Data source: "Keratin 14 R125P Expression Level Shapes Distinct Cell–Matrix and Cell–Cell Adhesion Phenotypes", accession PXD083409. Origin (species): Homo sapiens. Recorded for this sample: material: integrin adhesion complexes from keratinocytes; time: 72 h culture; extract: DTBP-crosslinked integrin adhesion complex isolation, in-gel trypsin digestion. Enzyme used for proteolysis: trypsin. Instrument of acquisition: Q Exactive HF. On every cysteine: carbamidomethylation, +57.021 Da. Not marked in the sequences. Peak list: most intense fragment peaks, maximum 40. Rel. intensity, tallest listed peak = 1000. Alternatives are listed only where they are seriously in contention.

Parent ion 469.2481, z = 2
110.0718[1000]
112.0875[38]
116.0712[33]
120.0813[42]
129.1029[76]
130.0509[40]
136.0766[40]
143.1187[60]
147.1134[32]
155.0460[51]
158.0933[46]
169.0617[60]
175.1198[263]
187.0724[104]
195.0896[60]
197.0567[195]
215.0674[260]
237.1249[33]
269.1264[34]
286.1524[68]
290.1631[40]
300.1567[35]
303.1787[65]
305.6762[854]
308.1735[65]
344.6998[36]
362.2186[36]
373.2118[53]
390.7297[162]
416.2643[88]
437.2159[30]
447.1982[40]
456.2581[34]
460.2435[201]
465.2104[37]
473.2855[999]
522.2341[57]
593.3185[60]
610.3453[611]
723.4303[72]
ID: [Acetyl]-DGLHGIQR (high)
Theoretical neutral mass: 936.4777 Da; Mass error: +4.2 ppm; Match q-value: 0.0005; Protein match: Laminin subunit alpha-3 (LAMA3, Q16787); Location: 2271-2278; Species: Homo sapiens; Precursor neutral mass: 936.482 Da; Residues whose order the peaks leave open: none
Fragment matches:
immonium H: 110.0718
immonium R-NH3: 112.0875
a1: 130.0509
y1-NH3: 158.0933
y1: 175.1198
a2: 187.0724
HG internal: 195.0896
b2-H2O: 197.0567
b2: 215.0674
y2-NH3: 286.1524
a3: 300.1567
y2: 303.1787
y5^2: 305.6762
GLH internal: 308.1735
y6^2: 362.2186
y7^2: 390.7297
y3: 416.2643
a4: 437.2159
b4-H2O: 447.1982
y4-NH3: 456.2581
precursor-H2O^2: 460.2435
b4: 465.2104
y4: 473.2855
b5: 522.2341
y5-NH3: 593.3185
y5: 610.3453
y6: 723.4303